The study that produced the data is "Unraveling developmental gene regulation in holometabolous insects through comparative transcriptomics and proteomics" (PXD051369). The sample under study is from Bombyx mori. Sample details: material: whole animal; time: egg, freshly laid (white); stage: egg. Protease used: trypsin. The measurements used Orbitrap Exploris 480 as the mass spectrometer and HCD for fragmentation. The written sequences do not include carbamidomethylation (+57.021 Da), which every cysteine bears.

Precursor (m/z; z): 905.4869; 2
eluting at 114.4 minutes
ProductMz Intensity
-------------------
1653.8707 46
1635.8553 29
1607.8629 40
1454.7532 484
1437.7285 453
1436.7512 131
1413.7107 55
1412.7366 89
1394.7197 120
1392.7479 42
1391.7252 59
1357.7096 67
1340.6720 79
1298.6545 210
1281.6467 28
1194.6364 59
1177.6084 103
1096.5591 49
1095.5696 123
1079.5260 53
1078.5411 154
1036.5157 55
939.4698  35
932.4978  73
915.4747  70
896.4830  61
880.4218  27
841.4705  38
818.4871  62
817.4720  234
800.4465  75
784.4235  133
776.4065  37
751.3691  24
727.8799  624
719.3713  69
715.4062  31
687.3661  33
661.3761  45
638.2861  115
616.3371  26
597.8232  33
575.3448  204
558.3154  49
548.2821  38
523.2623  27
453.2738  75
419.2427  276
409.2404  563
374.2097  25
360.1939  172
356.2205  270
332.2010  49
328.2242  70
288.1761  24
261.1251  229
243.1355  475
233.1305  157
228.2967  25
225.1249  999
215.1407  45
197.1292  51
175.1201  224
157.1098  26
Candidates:
  (+42.01)-SILPYVYDLERPFR, probability 0.99
Formula: C86H128N20O23
Bond coverage: 10 of 13
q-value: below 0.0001
Source protein: SHSP domain-containing protein (101736652, A0A8R1WFA8)
Taxon: Bombyx mori
Residues the ladder does not order: S1-I2, L9-E10, P12-F13
Labelled peaks:
175.1201,y1
419.2427,y3
575.3448,y4
817.4720,y6
932.4978,y7
1095.5696,y8
548.2821,y8++
1194.6364,y9
597.8232,y9++
1357.7096,y10
1454.7532,y11
727.8799,y11++
784.4235,y12++
243.1355,b2
356.2205,b3
453.2738,b4
616.3371,b5
715.4062,b6
1391.7252,b11
1635.8553,b13
157.1098,y1-H2O
558.3154,y4-NH3
687.3661,y5-NH3
800.4465,y6-NH3
915.4747,y7-NH3
1078.5411,y8-NH3
1177.6084,y9-NH3
1340.6720,y10-NH3
1436.7512,y11-H2O
1437.7285,y11-NH3
719.3713,y11-NH3++
225.1249,b2-H2O
215.1407,a2
328.2242,a3
1607.8629,a13
896.4830,parent-H2O++
233.1305,internal-PY-CO
261.1251,internal-PY
360.1939,internal-PYV
374.2097,internal-LPY
523.2623,internal-PYVY
638.2861,internal-PYVYD
751.3691,internal-PYVYDL